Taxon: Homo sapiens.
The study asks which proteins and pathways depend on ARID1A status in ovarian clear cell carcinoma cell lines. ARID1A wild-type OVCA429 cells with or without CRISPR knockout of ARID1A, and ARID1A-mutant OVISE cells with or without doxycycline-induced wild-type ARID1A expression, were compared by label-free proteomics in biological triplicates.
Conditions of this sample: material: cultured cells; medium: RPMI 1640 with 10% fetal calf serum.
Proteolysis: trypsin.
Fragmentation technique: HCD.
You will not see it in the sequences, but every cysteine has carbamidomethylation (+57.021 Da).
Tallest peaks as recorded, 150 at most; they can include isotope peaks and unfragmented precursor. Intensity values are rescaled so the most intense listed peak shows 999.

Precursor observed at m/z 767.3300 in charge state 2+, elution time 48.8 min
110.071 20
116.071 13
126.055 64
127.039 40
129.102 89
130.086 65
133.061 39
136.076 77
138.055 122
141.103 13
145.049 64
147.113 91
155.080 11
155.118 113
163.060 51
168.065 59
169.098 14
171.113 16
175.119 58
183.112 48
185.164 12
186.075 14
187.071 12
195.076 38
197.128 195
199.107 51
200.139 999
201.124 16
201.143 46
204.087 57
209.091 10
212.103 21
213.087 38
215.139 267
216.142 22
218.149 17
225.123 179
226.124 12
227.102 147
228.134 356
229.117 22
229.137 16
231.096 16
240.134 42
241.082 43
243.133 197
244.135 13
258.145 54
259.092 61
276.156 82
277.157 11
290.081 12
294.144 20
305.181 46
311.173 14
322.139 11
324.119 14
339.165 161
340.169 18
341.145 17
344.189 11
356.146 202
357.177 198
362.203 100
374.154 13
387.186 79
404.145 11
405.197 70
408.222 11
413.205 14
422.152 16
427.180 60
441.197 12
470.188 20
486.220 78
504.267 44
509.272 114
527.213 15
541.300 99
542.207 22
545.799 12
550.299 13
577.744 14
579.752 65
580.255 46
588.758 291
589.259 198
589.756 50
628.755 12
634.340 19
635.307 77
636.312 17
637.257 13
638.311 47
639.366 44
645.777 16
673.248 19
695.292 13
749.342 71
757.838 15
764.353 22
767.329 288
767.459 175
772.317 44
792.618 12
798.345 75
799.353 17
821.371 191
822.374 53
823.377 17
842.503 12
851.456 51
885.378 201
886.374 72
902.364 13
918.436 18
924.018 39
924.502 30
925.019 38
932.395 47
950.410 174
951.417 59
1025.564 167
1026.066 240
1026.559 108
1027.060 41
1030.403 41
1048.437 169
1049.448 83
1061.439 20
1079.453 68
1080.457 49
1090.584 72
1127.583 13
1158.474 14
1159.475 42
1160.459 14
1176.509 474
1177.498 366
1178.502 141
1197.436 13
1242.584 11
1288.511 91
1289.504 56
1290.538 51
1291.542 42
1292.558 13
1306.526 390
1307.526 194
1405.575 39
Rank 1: ELNPEEGEMVEEK at M+1 (probable)
Mods: none; Share of listed intensity explained: 35%; Backbone bonds with an ion: 11 of 12; Protein match: Microtubule-actin cross-linking factor 1, isoforms 6/7 (MACF1, O94854); Location: 1976-1988; Protein's organism: Homo sapiens
Explained peaks:
129.102 → y1-H2O
130.086 → y1-NH3
147.113 → y1
215.139 → a2
216.142 → a2 iso1
225.123 → b2-H2O
243.133 → b2
244.135 → b2 iso1
258.145 → y2-H2O
276.156 → y2
277.157 → y2 iso1
339.165 → b3-H2O
340.169 → b3-H2O iso1
341.145 → int(NPE)
356.146 → int(PEE)
357.177 → b3
387.186 → y3-H2O
405.197 → y3
470.188 → int(NPEE)
504.267 → y4
542.207 → int(PEEGE)
579.752 → y10-H2O(2+)
580.255 → y10-H2O(2+) iso1
588.758 → y10(2+)
589.259 → y10(2+) iso1
589.756 → y10(2+) iso2
635.307 → y5
636.312 → y5 iso1
645.777 → y11(2+)
673.248 → int(PEEGEM)
695.292 → b6-NH3
757.838 → prec-H2O(2+)
764.353 → y6
821.371 → y7
822.374 → y7 iso1
823.377 → y7 iso2
932.395 → y8-H2O
950.410 → y8
951.417 → y8 iso1
1061.439 → y9-H2O
1079.453 → y9
1080.457 → y9 iso1
1159.475 → y10-NH3
1176.509 → y10
1290.538 → y11
1291.542 → y11 iso1